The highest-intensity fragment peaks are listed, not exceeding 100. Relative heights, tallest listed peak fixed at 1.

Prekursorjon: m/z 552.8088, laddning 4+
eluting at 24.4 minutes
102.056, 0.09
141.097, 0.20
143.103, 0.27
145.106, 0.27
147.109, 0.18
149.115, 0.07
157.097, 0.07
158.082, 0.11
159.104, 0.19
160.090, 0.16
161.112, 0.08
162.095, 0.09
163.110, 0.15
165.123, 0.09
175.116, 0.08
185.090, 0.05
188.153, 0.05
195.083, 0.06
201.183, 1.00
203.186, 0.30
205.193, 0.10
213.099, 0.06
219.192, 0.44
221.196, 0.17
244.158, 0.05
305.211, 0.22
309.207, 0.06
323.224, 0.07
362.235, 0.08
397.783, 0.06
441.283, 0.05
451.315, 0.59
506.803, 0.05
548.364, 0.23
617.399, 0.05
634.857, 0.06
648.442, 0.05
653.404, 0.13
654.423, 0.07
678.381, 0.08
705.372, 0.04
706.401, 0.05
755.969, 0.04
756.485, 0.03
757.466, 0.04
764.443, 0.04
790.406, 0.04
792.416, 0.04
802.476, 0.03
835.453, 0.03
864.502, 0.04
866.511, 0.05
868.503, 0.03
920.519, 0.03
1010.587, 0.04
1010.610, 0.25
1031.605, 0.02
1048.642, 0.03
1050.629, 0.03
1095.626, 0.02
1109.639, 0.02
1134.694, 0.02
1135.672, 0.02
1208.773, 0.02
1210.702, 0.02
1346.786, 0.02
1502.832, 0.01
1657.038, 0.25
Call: (itraq8)-GK(itraq8)SEEESAETTK(itraq8) 99%
Modifications: an iTRAQ 8-plex tag on the N-terminus, an iTRAQ 8-plex tag on K2 and an iTRAQ 8-plex tag on K12
Molecular formula: C72[13C]21H158N23[15N]3O34
Explained intensity: 21%
Bond coverage: 6 of 11
Taxon: Homo sapiens
Observed mass: 2207.206 Da
Residues the ladder does not order: K2-S3, S7-E9
Peak annotations: {"102.056": "imm. E", "305.211": "intact tag", "362.235": "b(1)", "441.283": "b(3)²⁺", "451.315": "y(1)", "634.857": "b(6)²⁺", "653.404": "y(3)", "705.372": "b(8)-NH3²⁺", "764.443": "y(4)-H2O", "1010.610": "b(4)"}

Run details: Sample source (organism): Homo sapiens. Sample conditions: strain: Calu-3; material: cells. Protease used: trypsin. The experiment used TripleTOF 5600 as its mass spectrometer.